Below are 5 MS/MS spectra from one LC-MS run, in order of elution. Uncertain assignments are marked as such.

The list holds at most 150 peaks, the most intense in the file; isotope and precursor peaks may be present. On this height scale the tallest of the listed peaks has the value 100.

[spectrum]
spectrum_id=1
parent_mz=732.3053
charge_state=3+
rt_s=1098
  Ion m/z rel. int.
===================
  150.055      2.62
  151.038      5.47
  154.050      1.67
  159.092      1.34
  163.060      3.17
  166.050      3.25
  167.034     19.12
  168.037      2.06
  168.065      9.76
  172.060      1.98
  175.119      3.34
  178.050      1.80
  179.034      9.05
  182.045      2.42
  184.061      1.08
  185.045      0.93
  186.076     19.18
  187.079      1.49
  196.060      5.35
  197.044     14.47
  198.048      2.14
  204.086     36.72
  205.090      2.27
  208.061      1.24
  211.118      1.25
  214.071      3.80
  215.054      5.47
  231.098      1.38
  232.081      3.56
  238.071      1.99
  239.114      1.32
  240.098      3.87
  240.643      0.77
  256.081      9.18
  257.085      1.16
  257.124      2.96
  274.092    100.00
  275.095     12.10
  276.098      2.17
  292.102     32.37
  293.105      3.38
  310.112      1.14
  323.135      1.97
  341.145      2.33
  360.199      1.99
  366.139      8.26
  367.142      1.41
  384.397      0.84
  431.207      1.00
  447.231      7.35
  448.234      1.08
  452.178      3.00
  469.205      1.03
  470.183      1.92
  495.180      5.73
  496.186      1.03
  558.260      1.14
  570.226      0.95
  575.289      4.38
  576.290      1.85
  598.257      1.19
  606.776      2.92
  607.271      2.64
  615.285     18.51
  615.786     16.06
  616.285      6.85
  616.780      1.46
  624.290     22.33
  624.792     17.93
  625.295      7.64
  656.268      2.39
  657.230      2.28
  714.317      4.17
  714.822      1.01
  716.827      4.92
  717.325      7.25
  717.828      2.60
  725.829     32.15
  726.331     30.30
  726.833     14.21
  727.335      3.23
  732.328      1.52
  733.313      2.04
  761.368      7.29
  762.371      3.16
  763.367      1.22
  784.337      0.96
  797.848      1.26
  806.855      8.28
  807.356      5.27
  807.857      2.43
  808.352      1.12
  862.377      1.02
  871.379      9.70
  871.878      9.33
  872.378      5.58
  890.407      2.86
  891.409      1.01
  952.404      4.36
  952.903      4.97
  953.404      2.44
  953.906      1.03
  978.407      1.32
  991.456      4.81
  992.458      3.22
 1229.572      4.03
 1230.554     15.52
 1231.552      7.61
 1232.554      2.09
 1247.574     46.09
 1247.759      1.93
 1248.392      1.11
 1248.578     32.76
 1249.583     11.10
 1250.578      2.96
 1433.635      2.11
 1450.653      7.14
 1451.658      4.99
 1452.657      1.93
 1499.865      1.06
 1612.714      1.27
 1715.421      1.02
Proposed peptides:
* QQTEWQSGQR with O-linked sugar of composition HexNAc1Hex1NeuAc2 (+947.323 Da); the site is not settled, probability 90%
Explained peaks: 274.092 is ox NeuAc-H2O, 1247.574 is Y0, 204.086 is ox HexNAc, 1248.578 is Y0 iso1, 292.102 is ox NeuAc, 725.829 is Y1^2+, 726.331 is Y1^2+ iso1, 624.290 is Y0^2+, 186.076 is ox HexNAc-H2O, 624.792 is Y0^2+ iso1, 726.833 is Y1^2+ iso2, 275.095 is ox NeuAc-H2O iso1, 1249.583 is Y0 iso2, 168.065 is ox HexNAc-2H2O, 366.139 is ox HexHexNAc, 625.295 is Y0^2+ iso2, 447.231 is y4, 761.368 is y6, 1450.653 is Y1, 1451.658 is Y1 iso1, 991.456 is y8, 575.289 is y5, 240.098 is b2-17, 293.105 is ox NeuAc iso1, 175.119 is y1, 727.335 is Y1^2+ iso3, 992.458 is y8 iso1, 762.371 is y6 iso1, 257.124 is b2, 1250.578 is Y0 iso3, 890.407 is y7, 656.268 is b5-17, 341.145 is b3-17, 657.230 is ox HexHexNAcNeuAc, 205.090 is ox HexNAc iso1, 276.098 is ox NeuAc-H2O iso2, 360.199 is y3, 1452.657 is Y1 iso2, 470.183 is b4-17, 576.290 is y5 iso1, 187.079 is ox HexNAc-H2O iso1, 367.142 is ox HexHexNAc iso1, 231.098 is internal-TE, 159.092 is W immonium, 239.114 is b2-18, 558.260 is y5-17, 448.234 is y4 iso1, 469.205 is b4-18, 891.409 is y7 iso1

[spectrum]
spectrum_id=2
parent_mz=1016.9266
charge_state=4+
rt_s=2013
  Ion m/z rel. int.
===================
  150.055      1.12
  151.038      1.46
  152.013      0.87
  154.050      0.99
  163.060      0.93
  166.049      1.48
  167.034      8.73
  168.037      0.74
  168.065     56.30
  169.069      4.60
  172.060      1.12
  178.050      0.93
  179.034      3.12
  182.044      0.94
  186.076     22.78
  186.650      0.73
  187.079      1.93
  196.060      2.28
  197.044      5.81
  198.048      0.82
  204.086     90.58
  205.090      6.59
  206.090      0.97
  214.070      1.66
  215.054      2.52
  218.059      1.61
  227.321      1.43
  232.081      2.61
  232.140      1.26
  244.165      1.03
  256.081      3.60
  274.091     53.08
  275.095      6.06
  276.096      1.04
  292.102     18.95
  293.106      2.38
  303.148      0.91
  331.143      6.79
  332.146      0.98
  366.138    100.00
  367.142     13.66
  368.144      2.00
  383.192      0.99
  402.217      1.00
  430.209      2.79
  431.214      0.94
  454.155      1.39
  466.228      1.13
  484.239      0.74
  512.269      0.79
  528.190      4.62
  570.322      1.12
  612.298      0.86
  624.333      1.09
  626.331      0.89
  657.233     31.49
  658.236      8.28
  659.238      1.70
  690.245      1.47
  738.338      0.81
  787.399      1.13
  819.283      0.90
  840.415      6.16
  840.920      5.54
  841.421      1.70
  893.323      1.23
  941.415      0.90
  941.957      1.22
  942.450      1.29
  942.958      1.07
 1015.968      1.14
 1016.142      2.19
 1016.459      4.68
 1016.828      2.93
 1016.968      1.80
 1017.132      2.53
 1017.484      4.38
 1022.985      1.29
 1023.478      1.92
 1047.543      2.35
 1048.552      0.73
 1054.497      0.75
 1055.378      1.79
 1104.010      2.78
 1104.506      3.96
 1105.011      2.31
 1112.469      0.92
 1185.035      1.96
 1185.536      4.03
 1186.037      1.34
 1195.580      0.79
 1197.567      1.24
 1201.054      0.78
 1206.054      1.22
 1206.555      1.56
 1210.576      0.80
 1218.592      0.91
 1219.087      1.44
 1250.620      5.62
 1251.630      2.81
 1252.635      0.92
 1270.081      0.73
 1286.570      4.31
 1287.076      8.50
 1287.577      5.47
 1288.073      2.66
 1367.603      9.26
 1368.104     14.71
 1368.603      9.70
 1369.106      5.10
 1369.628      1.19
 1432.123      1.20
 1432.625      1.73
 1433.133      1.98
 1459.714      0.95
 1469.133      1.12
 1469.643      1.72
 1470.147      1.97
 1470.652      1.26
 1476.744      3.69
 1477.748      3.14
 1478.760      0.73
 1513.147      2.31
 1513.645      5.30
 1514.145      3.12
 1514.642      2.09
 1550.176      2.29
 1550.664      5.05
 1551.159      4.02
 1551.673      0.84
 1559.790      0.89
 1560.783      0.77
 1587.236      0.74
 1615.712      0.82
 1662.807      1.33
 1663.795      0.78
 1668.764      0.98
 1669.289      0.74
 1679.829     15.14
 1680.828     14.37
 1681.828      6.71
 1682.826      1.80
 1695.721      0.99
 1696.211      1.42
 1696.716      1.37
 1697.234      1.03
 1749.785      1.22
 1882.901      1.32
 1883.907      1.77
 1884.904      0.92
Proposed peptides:
* C[+57.0215]GLVPVLAENYNK plus an N-glycan near 2588 Da; its composition is open, probability 90%
Explained peaks: 366.138 is ox HexHexNAc, 204.086 is ox HexNAc, 168.065 is ox HexNAc-2H2O, 186.076 is ox HexNAc-H2O, 1679.829 is Y1, 1680.828 is Y1 iso1, 367.142 is ox HexHexNAc iso1, 331.143 is b3, 1681.828 is Y1 iso2, 205.090 is ox HexNAc iso1, 840.415 is Y1^2+, 840.920 is Y1^2+ iso1, 528.190 is ox Hex2HexNAc, 169.069 is ox HexNAc-2H2O iso1, 1185.536 is Y5^2+ iso1, 1104.506 is Y4^2+ iso1, 1476.744 is Y0, 1477.748 is Y0 iso1, 430.209 is b4, 1104.010 is Y4^2+, 1047.543 is y9, 1105.011 is Y4^2+ iso2, 368.144 is ox HexHexNAc iso2, 1185.035 is Y5^2+, 187.079 is ox HexNAc-H2O iso1, 1023.478 is Y3^2+ iso1, 1682.826 is Y1 iso3, 1883.907 is Y2 iso1, 841.421 is Y1^2+ iso2, 218.059 is b2, 1186.037 is Y5^2+ iso2, 1882.901 is Y2, 1022.985 is Y3^2+, 942.450 is Y2^2+ iso1, 941.957 is Y2^2+, 624.333 is internal-PVLAEN, 942.958 is Y2^2+ iso2, 402.217 is a4, 332.146 is b3 iso1, 431.214 is b4 iso1, 1884.904 is Y2 iso2, 1478.760 is Y0 iso2, 1048.552 is y9 iso1

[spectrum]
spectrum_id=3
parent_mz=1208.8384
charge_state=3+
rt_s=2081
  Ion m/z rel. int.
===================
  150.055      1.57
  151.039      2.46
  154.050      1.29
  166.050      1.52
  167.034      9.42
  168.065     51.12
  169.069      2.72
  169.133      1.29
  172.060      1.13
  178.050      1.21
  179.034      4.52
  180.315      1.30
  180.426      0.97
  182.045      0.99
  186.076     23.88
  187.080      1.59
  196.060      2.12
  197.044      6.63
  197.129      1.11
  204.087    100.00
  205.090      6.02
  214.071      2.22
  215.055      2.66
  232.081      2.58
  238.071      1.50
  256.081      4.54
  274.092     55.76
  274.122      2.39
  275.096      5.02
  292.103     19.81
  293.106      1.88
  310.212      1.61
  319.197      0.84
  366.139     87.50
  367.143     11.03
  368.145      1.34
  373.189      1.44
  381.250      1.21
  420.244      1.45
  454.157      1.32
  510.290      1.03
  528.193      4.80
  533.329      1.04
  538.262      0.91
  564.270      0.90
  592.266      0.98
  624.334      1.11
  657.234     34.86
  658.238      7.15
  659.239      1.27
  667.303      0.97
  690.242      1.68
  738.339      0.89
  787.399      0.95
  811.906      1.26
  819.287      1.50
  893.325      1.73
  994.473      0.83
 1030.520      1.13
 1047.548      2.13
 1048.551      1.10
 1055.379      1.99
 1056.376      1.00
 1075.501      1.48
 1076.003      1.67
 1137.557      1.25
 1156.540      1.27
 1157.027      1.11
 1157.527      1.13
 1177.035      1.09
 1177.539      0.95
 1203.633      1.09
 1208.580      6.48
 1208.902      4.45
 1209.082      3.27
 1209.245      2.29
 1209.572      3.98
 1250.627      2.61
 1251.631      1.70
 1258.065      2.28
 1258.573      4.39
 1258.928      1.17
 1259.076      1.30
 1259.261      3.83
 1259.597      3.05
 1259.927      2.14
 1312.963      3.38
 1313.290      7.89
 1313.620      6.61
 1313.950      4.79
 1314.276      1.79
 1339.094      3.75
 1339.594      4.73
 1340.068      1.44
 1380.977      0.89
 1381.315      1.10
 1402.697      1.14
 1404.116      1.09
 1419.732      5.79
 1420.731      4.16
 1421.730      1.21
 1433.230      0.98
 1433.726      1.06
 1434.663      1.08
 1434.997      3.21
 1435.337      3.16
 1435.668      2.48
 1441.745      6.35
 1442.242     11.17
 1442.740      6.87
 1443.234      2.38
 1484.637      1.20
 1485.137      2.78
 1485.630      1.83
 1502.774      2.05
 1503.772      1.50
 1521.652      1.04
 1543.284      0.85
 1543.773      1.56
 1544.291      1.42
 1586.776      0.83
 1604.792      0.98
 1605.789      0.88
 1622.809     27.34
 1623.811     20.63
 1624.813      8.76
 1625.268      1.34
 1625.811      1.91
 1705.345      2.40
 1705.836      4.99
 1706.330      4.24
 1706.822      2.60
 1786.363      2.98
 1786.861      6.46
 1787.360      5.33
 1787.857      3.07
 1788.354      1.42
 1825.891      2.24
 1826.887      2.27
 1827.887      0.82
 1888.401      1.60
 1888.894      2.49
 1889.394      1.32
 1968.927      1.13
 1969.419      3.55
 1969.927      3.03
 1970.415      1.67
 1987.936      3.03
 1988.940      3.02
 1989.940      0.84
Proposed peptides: none found

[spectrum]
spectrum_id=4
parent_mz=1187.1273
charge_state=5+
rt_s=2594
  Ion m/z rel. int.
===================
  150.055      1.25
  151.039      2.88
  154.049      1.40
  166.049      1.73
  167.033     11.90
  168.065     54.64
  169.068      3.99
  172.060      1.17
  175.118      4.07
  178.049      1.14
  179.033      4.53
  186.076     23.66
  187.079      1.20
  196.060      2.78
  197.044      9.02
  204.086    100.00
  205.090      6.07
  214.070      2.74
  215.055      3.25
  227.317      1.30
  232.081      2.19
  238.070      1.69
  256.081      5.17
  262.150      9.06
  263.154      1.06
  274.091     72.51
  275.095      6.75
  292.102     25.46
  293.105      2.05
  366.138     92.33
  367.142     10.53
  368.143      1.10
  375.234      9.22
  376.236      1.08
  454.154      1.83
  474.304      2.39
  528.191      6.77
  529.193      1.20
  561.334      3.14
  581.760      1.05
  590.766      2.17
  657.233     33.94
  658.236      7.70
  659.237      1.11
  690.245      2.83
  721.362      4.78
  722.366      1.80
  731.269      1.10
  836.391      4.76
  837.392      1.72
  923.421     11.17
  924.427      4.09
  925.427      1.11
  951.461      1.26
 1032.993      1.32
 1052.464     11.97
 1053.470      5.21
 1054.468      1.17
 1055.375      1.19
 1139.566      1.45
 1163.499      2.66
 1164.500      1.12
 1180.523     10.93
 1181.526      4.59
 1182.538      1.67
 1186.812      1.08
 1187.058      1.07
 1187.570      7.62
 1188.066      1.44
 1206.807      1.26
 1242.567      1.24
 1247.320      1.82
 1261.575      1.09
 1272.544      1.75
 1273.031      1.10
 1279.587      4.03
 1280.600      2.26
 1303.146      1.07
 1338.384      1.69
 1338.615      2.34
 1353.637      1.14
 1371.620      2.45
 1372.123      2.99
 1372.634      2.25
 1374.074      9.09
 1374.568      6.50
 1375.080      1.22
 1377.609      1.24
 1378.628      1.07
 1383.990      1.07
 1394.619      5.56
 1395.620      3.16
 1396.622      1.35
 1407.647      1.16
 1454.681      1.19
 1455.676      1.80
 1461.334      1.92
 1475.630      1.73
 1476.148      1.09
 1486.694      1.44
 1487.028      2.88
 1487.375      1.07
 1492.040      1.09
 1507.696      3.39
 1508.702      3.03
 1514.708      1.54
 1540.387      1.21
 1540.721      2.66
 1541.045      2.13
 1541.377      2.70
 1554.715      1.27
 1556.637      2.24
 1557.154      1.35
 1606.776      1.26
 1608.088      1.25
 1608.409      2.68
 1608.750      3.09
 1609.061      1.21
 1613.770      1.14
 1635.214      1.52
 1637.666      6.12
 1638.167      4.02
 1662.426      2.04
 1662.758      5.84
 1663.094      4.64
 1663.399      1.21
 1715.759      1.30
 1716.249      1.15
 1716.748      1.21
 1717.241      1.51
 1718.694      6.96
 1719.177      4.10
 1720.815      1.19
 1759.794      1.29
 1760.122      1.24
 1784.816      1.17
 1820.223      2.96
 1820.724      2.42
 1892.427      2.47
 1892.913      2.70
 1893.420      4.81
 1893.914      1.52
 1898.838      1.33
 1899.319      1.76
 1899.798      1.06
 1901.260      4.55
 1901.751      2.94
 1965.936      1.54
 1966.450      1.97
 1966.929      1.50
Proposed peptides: no reliable match

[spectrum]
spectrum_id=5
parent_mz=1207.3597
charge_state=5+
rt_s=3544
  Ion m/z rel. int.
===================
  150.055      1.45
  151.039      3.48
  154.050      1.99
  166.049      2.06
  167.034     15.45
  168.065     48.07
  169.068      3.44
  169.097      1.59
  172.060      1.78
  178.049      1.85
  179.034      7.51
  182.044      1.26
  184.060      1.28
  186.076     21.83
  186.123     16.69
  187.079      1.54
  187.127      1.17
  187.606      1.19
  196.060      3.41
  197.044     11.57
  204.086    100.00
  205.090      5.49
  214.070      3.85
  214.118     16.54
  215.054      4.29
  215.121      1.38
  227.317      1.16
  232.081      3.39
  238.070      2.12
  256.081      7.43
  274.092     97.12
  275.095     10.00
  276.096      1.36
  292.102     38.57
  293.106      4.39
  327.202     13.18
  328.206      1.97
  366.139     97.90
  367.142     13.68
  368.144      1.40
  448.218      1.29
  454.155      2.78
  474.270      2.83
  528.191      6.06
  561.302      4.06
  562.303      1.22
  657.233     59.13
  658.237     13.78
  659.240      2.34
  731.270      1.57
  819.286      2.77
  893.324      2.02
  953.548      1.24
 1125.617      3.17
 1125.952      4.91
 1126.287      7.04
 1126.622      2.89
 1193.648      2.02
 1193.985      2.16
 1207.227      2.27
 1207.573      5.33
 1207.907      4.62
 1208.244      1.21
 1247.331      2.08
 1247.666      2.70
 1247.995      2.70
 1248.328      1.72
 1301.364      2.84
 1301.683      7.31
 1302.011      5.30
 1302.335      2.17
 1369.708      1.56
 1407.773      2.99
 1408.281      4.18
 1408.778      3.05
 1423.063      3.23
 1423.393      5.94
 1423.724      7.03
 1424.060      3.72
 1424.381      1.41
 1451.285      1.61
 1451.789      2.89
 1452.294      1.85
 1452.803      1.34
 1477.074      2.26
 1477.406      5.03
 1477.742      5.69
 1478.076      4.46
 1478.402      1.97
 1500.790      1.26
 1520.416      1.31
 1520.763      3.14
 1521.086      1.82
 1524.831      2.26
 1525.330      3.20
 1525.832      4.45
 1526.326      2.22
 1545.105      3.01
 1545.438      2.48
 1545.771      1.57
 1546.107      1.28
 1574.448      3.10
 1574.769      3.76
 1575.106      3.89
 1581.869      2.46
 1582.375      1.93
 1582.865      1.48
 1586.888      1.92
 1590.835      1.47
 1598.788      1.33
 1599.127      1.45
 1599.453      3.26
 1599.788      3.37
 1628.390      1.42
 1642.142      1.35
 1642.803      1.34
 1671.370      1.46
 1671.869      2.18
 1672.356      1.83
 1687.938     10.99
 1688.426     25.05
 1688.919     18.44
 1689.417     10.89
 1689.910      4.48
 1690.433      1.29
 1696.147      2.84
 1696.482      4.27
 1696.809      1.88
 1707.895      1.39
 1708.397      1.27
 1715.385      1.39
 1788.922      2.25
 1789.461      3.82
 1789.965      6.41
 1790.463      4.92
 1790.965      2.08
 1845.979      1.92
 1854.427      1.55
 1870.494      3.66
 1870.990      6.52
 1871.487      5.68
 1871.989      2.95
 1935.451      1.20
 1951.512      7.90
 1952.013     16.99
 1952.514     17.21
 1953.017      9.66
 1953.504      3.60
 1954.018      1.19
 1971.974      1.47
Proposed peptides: none found

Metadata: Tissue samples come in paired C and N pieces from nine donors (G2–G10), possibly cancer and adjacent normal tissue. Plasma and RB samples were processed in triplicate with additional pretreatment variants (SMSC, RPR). Recorded for this sample: material: plasma. Cleavage enzyme: trypsin. Which fragmentation method? HCD.